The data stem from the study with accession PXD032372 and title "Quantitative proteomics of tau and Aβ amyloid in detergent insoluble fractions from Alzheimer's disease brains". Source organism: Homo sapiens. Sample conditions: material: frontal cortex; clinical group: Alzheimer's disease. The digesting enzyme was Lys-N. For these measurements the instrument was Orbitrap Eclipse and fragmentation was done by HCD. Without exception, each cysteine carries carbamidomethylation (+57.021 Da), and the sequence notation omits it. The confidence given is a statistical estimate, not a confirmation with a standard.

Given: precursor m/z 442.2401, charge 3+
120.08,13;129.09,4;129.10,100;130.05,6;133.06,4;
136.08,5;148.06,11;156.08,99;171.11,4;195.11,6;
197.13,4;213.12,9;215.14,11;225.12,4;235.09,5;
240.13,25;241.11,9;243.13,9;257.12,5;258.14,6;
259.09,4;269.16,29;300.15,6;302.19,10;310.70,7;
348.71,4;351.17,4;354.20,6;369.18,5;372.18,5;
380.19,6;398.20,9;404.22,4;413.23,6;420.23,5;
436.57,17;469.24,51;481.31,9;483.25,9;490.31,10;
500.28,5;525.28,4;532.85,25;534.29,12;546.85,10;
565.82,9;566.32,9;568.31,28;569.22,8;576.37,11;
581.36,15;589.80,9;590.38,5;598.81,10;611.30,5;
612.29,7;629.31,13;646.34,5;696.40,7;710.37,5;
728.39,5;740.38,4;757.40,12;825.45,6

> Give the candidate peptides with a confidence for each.
  KELEEKVAELH - 0.99

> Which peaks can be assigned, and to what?
| m/z | ion |
|---|---|
| 156.08 | y1 |
| 469.24 | y4 |
| 269.16 | y2 |
| 568.31 | y5 |
| 240.13 | b2-18 |
| 436.57 | prec-17^3 |
| 629.31 | b5 |
| 534.29 | y9^2 |
| 757.40 | b6 |
| 215.14 | int(EL-28) |
| 598.81 | y10^2 |
| 589.80 | y10-18^2 |
| 398.20 | y3 |
| 243.13 | int(EL) |
| 241.11 | b2-17 |
| 483.25 | b4-17 |
| 696.40 | y6 |
| 612.29 | b5-17 |
| 258.14 | b2 |
| 413.23 | y7^2 |
| 300.15 | int(VAE) |
| 825.45 | y7 |
| 380.19 | y3-18 |
| 354.20 | b3-17 |
| 611.30 | b5-18 |
| 420.23 | b7-17^2 |
| 372.18 | int(ELE) |
| 740.38 | b6-17 |
| 259.09 | int(EE) |
| 404.22 | y7-18^2 |
| 171.11 | int(VA) |
| 525.28 | y9-18^2 |
| 348.71 | y6^2 |
| 225.12 | int(EL-18) |

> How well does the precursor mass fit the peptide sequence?
Calculated m/z: 442.2418; error: -3.7 ppm.